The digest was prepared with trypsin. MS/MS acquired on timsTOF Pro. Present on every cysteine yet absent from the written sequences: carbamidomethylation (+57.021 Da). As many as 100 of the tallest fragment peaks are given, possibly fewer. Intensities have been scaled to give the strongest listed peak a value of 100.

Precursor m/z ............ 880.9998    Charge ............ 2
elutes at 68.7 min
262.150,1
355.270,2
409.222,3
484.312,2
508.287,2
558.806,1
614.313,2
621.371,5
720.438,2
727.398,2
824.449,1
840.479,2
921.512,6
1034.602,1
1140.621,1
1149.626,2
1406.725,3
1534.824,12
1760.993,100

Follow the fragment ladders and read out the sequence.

In neutral form, the 2+ precursor at m/z 880.9998 has a mass of 1759.985 Da.

For the y series, read from the C-terminus and start from water plus a proton (19.018):
y2 262.150: +243.132 = a mass that would fit D + K, or R + S
y3 409.222: +147.072 = F
y4 508.287: +99.065 = V
y5 621.371: +113.084 = L/I
y6 720.438: +99.067 = V
y8 921.512: +201.074 = a mass that would fit N + S
y9 1034.602: +113.090 = L/I
y(n) 1406.725: +372.123 = a stretch that the mass alone does not identify
y(n) 1534.824: +128.099 = K
Spacing between the final y ion and MH+: 226.17 = perhaps L/I + L/I

We read the b series from the N-terminus, starting from a proton (1.007):
b(n) 355.270: +354.263 = a stretch that the mass alone does not identify
b(n) 484.312: +129.042 = E
b(n) 727.398: +243.086 = a mass that would fit D + Q, or E + N, or G + W
b(n) 840.479: +113.081 = L/I
b(n) 1140.621: +300.142 = a mass that would fit H + Y, or N + W

Reading, N- to C-terminus: <226.17>KE<243.086>L<201.074>VLVF<243.132> (unresolved stretches are given as masses). Each L may be isoleucine.

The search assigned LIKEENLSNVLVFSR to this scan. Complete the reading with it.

Gap 226.17 -> LI (226.168)
Gap 243.086 -> EN (243.086)
Gap 201.074 -> SN (201.075)
Gap 243.132 -> SR (243.133)
Total: 1759.983 Da calculated, 1759.985 Da from the precursor.

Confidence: confident
Assigned peaks: 1760.993 -> prec, 1534.824 -> y13, 921.512 -> y8, 621.371 -> y5, 409.222 -> y3, 1406.725 -> y12, 355.270 -> b3, 484.312 -> b4, 840.479 -> b7, 727.398 -> b6, 720.438 -> y6, 508.287 -> y4, 1034.602 -> y9, 1140.621 -> b10, 262.150 -> y2, 824.449 -> y14++